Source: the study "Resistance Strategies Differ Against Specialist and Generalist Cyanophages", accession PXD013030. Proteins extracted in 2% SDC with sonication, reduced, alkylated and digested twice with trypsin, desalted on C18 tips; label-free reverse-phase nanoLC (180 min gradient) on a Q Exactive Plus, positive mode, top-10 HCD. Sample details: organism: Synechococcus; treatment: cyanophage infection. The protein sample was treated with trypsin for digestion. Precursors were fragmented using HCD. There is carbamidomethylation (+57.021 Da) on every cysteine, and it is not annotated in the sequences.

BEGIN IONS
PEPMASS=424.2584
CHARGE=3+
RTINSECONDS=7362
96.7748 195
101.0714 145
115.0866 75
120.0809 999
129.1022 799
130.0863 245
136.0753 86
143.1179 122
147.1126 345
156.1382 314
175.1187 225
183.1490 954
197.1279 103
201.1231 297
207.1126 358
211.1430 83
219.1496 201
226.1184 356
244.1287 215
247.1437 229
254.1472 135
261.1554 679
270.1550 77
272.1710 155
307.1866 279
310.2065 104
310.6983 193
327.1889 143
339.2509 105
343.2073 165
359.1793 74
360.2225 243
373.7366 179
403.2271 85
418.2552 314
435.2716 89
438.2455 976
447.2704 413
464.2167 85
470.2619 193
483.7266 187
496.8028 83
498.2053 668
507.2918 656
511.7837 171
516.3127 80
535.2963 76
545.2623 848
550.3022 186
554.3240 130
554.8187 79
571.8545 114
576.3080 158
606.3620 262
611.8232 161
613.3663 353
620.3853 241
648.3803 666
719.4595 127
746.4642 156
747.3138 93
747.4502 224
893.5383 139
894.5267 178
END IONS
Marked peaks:
147.1126 y1
261.1554 y2
360.2225 y3
507.2918 y4
254.1472 y4++
606.3620 y5
571.8545 y10++
129.1022 y1-H2O
130.0863 y1-NH3
244.1287 y2-NH3
438.2455 b4-NH3
535.2963 b5-NH3
648.3803 b6-NH3
746.4642 b7-H2O
747.4502 b7-NH3
373.7366 b7-H2O++
893.5383 b8-H2O
894.5267 b8-NH3
447.2704 b8-H2O++
496.8028 b9-H2O++
554.3240 b10-NH3++
101.0714 a1
418.2552 precursor-H2O+++
183.1490 int. PI-CO
211.1430 int. PI
219.1496 int. VF-CO
247.1437 int. VF
120.0809 Imm-F
Proposed peptides:
1. QGLRPIVFVNK [very high, 99%]
PTMs: none; Formula: C59H99N17O14; Backbone bonds with an ion: 6 of 10; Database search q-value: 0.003; Specificity: one end was not made by the enzyme